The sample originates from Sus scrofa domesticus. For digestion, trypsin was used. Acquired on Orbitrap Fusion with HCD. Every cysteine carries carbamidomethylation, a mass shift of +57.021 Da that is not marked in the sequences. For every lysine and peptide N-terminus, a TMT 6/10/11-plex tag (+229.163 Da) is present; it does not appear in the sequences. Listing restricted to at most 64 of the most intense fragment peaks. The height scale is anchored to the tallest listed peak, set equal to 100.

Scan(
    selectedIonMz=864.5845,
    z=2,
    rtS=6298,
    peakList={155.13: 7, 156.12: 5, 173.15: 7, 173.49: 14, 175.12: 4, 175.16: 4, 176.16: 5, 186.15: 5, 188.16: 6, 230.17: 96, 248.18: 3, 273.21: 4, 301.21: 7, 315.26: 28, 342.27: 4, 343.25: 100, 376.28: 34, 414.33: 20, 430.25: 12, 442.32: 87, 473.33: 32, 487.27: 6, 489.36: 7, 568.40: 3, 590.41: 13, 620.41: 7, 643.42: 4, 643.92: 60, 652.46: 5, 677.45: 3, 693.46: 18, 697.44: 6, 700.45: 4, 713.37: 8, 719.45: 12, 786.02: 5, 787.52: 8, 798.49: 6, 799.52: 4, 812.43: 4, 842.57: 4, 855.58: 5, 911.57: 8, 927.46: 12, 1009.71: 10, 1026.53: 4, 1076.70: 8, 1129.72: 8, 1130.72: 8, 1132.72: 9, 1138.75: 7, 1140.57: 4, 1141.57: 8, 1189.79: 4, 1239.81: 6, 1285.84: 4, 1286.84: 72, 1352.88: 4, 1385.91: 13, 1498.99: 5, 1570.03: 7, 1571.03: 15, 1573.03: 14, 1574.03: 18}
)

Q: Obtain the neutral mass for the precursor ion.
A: 1727.154 Da = 2 × (m/z − 1.00728).

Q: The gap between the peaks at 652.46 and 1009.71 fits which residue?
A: Measured gap 357.25 versus residue mass 357.26: a match to lysine (K) with a TMT 6/10/11-plex tag.

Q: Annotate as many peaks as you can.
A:
376.28	y1 +K
489.36	y2 +I
590.41	y3 +T
719.45	y4 +E
1076.70	y5 +K
1189.79	y6 +L
1286.84	y7 +P
643.92	y7²⁺
1385.91	y8 +V
693.46	y8²⁺
343.25	b1 +L
442.32	b2 +V
652.46	b4 +PL
1009.71	b5 +K
1138.75	b6 +E
1239.81	b7 +T
620.41	b7²⁺
1352.88	b8 +I
315.26	a1
414.33	a2
855.58	p-H2O²⁺
568.40	int PLK
697.44	int PLKE
798.49	int PLKET
911.57	int PLKETI
230.17	cleaved tag

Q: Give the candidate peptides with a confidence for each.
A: LVPLKETIK, 0.99
Another precursor seems to contribute: AEGPEVDVNLPK (2+, m/z 863.49): b2 430.25, y2 473.33, b3 487.27, y4 700.45, b5 713.37, y5 799.52, b6 812.43, b7 927.46, b8 1026.53, b9 1140.57